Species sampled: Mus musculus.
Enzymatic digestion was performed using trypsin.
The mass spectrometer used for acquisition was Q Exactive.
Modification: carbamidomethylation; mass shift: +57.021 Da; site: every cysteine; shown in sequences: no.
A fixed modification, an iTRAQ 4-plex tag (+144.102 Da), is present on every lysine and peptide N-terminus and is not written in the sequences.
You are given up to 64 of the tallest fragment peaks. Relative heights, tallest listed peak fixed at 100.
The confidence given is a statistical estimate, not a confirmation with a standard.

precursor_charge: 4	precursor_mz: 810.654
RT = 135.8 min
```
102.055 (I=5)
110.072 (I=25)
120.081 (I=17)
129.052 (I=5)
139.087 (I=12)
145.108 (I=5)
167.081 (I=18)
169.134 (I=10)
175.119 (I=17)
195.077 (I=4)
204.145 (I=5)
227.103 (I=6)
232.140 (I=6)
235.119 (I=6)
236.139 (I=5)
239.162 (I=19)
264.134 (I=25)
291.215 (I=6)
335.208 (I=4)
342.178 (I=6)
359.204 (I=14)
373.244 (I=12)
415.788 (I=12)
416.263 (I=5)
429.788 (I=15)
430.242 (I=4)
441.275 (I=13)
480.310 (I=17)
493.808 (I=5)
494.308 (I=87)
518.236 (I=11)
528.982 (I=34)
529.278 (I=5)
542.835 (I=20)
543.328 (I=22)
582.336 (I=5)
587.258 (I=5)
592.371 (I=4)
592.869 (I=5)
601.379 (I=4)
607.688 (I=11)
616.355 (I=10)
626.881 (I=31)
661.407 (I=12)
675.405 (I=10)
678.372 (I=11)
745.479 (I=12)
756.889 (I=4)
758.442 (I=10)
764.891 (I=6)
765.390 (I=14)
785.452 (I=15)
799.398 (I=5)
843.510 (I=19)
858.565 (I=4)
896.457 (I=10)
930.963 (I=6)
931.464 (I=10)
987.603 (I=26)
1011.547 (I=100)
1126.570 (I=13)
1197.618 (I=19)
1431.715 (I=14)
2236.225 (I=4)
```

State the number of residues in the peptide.
27 amino acid residues.

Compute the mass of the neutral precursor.
Subtract 1.00728 from the m/z and multiply the result by 4: 3238.587 Da.

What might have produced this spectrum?
SLAGKLEPVS[+79.9663]PPS[+79.9663]PPHADPELELAPSR (prob. 99%)

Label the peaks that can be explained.
175.119  y1 +R
359.204  y3 +PS
430.242  y4 +A
543.328  y5 +L
785.452  y7 +LE
1011.547  y9 +PE
1126.570  y10 +D
1197.618  y11 +A
1431.715  y13 +PH
764.891  y14++ +P
232.140  b1 +S
416.263  b3 +LA
745.479  b5 +GK
373.244  b5++
858.565  b6 +L
429.788  b6++
987.603  b7 +E
494.308  b7++
542.835  b8++ +P
592.371  b9++ +V
342.178  y3-NH3
799.398  y15-H3PO4++
896.457  y17-H3PO4++
626.881  b10-H3PO4++
675.405  b11-H3PO4++
204.145  a1
227.103  EP internal
235.119  PH internal
518.236  PPHAD internal
102.055  imm E
110.072  imm H
145.108  intact tag
592.869  b9++ isotope

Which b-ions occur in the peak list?
b1, b3, b5, b6, b7, b8 and b9.

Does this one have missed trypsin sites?
Yes, 1; the enzyme did not cut after K5.

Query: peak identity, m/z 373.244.
For m/z 373.244, the assignment is b5++: the first 5 residues (SLAGK), charge 2+.